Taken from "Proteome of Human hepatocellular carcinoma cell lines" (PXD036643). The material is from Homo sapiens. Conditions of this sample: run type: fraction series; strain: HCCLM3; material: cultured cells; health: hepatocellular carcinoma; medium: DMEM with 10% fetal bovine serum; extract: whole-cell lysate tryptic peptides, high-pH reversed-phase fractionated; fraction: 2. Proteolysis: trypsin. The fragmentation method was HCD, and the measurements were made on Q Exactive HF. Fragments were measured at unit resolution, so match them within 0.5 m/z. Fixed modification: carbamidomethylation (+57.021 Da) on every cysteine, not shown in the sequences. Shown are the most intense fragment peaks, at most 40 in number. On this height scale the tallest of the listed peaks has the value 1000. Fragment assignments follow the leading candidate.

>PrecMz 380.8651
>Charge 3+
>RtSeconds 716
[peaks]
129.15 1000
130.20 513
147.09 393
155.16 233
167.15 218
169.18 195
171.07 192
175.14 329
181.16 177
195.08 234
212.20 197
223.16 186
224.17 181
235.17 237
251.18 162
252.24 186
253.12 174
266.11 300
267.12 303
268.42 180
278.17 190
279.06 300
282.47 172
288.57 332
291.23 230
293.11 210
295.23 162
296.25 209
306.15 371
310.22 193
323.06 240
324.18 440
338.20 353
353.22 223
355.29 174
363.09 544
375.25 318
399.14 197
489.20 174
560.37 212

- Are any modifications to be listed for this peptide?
  Modifications to report: none.

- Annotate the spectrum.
  - 147.09: y_1 +K
- 278.17: y_2 +M
- 375.25: y_3 +P
- 489.20: y_5 +GG
- 560.37: y_6 +A
- 291.23: b_5^2
- 355.29: b_7^2 +AG
- 288.57: b_9^3 +GP
- 129.15: y_1-H2O

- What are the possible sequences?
  KDSIHAGGPMK [0.99]

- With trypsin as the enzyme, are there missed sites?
  The chain stayed uncut after K1, which makes 1.